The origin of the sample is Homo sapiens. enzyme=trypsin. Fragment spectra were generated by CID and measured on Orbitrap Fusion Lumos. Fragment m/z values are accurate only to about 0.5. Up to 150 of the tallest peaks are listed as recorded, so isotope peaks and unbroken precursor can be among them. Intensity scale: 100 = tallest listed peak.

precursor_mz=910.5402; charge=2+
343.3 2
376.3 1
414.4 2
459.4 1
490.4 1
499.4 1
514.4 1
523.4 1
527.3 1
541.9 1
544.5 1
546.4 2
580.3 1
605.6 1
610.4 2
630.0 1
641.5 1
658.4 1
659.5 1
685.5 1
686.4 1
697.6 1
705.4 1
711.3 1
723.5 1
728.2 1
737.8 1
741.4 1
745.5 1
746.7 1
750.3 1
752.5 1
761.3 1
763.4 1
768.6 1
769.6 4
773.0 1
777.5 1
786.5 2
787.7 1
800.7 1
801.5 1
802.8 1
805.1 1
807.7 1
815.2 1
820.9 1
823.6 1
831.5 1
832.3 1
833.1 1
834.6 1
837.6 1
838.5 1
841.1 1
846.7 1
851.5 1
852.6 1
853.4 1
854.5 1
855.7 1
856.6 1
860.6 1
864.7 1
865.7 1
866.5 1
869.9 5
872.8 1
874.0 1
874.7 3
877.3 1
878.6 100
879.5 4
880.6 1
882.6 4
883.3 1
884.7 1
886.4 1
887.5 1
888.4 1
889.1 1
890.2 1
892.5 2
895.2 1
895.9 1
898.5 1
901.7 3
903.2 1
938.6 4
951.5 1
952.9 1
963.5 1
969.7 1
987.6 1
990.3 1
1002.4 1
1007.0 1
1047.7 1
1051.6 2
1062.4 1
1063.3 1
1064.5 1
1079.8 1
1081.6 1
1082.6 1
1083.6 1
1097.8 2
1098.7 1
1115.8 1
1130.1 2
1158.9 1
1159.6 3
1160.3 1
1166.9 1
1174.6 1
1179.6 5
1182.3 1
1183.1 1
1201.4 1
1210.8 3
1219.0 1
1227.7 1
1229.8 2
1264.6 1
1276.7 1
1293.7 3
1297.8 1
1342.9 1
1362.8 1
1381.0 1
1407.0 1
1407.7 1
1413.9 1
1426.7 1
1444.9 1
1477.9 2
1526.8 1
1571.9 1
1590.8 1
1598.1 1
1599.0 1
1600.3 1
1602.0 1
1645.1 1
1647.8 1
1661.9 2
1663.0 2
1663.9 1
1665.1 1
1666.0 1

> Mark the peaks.
938.6 (y6+) | 1051.6 (y7+) | 1179.6 (y8+) | 1293.7 (y9+) | 1477.9 (y11+) | 769.6 (b5+) | 882.6 (b6+) | 1097.8 (b8+) | 1210.8 (b9+) | 901.7 (precursor-H2O++) | 1098.7 (b8+ iso1)

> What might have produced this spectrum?
(tmt)-LALNQISQISM(ox)K(tmt) [0.99]

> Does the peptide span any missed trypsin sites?
None present.

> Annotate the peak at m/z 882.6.
mz=882.6; ion=b6+; description=the first 6 residues (LALNQI), charge 1+

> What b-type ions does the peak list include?
b5, b6, b8 and b9.

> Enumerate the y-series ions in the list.
y6, y7, y8, y9 and y11.